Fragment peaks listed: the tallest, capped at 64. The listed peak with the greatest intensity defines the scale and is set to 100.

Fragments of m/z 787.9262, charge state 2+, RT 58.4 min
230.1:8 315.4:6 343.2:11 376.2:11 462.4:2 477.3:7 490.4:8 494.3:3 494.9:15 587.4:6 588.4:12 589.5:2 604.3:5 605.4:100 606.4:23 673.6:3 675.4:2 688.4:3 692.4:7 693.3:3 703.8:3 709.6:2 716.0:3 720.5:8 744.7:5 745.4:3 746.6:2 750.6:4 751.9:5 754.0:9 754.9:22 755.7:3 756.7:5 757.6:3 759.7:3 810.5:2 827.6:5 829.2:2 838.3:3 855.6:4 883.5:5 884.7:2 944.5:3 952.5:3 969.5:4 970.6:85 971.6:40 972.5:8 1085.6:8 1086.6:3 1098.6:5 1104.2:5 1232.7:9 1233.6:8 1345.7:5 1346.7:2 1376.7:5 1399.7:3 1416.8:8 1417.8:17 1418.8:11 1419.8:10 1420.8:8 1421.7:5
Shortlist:
1. [TMT6plex]-LFDSYDQTK[TMT6plex]	99%
Modifications: a TMT 6/10/11-plex tag on the N-terminus and a TMT 6/10/11-plex tag on K9; Intensity explained: 57%; Backbone bonds with an ion: 7 of 8; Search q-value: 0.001; Order not fixed by the main ion series: D6-Q7
Peaks accounted for: 315.4 a1, 343.2 b1, 376.2 y1, 462.4 a2, 477.3 y2, 490.4 b2, 588.4 y3-NH3 or b3-NH3, 605.4 y3 or b3, 692.4 b4, 693.3 b4+i, 720.5 y4, 855.6 b5, 883.5 y5, 970.6 y6, 971.6 y6+i, 1085.6 y7, 1086.6 y7+i, 1098.6 b7, 1232.7 y8, 1233.6 y8+i

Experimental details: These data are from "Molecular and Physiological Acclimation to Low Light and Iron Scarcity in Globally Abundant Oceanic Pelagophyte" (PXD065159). The sample comes from Pelagomonas calceolata. Conditions of this sample: strain: CCMP1756; material: cells; medium: Aquil synthetic seawater; mixed conditions: iron replete, deplete and resupply at high and low light, day and night, plus pooled reference; fraction: 10. Protease for the digest: trypsin. Mass spectrometer LTQ Orbitrap Velos, fragmentation CID. Low-resolution MS/MS; allow 0.5 m/z on fragment masses.